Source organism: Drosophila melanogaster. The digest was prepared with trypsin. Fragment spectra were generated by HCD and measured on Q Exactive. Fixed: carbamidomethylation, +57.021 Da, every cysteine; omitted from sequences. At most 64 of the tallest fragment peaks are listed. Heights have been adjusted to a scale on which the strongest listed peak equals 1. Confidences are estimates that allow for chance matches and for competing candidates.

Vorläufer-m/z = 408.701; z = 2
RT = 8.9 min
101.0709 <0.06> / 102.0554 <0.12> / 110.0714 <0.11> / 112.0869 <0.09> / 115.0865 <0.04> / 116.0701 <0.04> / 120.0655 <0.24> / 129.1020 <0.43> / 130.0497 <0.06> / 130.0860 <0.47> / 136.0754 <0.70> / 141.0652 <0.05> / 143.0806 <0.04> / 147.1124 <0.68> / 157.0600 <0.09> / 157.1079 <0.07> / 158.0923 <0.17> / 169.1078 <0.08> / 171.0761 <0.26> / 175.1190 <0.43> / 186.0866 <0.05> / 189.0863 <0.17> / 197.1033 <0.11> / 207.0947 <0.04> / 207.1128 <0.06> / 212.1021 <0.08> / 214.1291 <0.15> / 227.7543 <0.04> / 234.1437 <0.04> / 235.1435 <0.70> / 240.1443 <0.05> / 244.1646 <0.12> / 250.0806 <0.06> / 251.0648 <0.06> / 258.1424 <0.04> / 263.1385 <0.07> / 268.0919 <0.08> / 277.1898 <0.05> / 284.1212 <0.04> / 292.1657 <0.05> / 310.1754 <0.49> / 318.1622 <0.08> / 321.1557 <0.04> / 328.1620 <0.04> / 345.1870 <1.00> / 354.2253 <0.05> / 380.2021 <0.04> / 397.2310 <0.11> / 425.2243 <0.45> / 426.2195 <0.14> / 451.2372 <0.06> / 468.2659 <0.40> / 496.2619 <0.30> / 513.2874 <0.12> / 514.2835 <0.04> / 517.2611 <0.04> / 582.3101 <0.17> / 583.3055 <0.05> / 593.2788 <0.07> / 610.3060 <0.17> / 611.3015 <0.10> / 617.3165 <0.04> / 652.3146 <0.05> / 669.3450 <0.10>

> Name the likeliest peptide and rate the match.
RGPNANST [very strong]

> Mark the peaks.
- y_1-H2O, 102.06
- imm. R-NH3, 112.09
- y_1, 120.07
- y_2-H2O, 189.09
- b_2-NH3, 197.10
- y_2, 207.09
- b_2, 214.13
- a_4, 397.23
- b_4, 425.22
- a_5, 468.27
- b_5, 496.26
- a_6, 582.31
- b_6-NH3, 593.28
- b_6, 610.31

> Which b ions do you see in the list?
b2, b4, b5 and b6.

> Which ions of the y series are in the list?
y1 and y2.

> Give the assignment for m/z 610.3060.
It is b_6 at m/z 610.3060: the first 6 residues (RGPNAN), charge 1+.